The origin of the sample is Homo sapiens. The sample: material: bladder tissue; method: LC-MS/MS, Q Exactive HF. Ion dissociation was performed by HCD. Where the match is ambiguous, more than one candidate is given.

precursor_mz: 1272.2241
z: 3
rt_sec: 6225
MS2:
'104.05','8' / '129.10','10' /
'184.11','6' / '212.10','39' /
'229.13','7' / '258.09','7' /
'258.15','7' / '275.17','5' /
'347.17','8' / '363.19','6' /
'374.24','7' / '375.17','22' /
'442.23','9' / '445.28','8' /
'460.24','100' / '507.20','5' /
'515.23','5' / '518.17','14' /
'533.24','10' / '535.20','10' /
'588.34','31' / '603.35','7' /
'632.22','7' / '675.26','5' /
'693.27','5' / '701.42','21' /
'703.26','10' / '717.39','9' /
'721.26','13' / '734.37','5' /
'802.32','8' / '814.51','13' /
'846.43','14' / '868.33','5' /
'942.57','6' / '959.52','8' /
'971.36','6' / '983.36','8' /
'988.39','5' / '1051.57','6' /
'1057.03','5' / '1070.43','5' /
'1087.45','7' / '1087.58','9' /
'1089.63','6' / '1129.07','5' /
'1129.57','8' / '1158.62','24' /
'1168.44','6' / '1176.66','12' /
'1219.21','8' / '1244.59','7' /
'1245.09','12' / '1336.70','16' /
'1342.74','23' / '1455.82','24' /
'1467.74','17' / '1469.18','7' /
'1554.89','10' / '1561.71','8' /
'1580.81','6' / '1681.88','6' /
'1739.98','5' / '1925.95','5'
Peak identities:
m/z 363.19: y3
m/z 460.24: y4
m/z 588.34: y5
m/z 701.42: y6
m/z 814.51: y7
m/z 942.57: y8
m/z 1089.63: y9
m/z 1176.66: y10
m/z 1336.70: y11
m/z 1467.74: y12
m/z 734.37: y12²⁺
m/z 1580.81: y13
m/z 1681.88: y14
m/z 1925.95: y16
m/z 1244.59: y22²⁺
m/z 1219.21: y32³⁺
m/z 533.24: b5
m/z 693.27: b6
m/z 129.10: y1-H2O
m/z 258.15: y2-H2O
m/z 442.23: y4-H2O
m/z 515.23: b5-H2O
m/z 675.26: b6-H2O
m/z 184.11: int. PN-CO
m/z 212.10: int. PN
m/z 375.17: int. PNY
m/z 535.20: int. PNYC[Carbamidomethyl]
m/z 721.26: int. PNYC[Carbamidomethyl]GE
m/z 104.05: immonium M
m/z 1245.09: y22²⁺ isotope
Best hit: SAPNYC[Carbamidomethyl]GEFDNAGGMMSVDETLMC[Carbamidomethyl]SFQILKPSEK selected as M+1
Probability correct: 80%
Competing matches: SAPNYC[Carbamidomethyl]GEFDN[Deamidated]AGGMMSVDETLMC[Carbamidomethyl]SFQILKPSEK (prob. 10%)
Source protein: Serine/threonine-protein phosphatase PP1-beta catalytic subunit (PPP1CB, P62140); Taxon: Homo sapiens; Observed mass: 3813.650 Da (M+1 peak)